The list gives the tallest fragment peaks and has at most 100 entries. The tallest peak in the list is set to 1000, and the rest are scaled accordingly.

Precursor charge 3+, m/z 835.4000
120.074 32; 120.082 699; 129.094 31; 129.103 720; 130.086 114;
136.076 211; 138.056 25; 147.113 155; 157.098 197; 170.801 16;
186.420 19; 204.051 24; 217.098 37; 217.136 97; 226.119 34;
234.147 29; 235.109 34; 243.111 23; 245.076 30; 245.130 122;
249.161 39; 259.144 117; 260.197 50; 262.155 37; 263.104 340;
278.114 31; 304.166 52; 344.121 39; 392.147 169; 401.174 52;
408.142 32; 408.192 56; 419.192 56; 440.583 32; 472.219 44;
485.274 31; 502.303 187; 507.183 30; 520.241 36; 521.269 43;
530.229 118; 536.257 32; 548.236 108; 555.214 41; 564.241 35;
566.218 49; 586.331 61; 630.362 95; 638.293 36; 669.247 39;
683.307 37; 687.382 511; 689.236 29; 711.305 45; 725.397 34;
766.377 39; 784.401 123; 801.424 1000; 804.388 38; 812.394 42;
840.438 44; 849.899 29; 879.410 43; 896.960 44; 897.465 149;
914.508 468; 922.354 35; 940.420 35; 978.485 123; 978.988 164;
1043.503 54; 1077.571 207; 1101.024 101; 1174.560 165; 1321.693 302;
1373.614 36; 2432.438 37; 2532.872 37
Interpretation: GVFDEYNN(deam)DKPFYINGQNQIK [moderate] / GVFDEYN(deam)NDKPFYINGQNQIK [very low]
The doubt is over which residue is modified.
Protein's organism: Homo sapiens
Fragment assignments for the leading candidate: 147.113 y1 | 260.197 y2 | 502.303 y4 | 630.362 y5 | 687.382 y6 | 801.424 y7 | 914.508 y8 | 1077.571 y9 | 1321.693 y11 | 725.397 y12²⁺ | 840.438 y14²⁺ | 978.988 y16²⁺ | 1043.503 y17²⁺ | 1101.024 y18²⁺ | 1174.560 y19²⁺ | 157.098 b2 | 304.166 b3 | 419.192 b4 | 548.236 b5 | 711.305 b6 | 130.086 y1-NH3 | 485.274 y4-NH3 | 784.401 y7-NH3 | 530.229 b5-H2O | 922.354 b8-H2O | 129.103 a2 | 520.241 a5 | 683.307 a6 | 217.136 PF-CO internal | 235.109 FD-CO internal | 243.111 QN internal | 245.076 DE internal | 245.130 PF internal | 263.104 FD internal | 278.114 YN internal | 392.147 FDE internal | 408.142 DEY internal | 408.192 PFY internal | 555.214 FDEY internal | 120.082 immonium F | 136.076 immonium Y

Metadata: The sample originates from Homo sapiens. Fragmentation = HCD.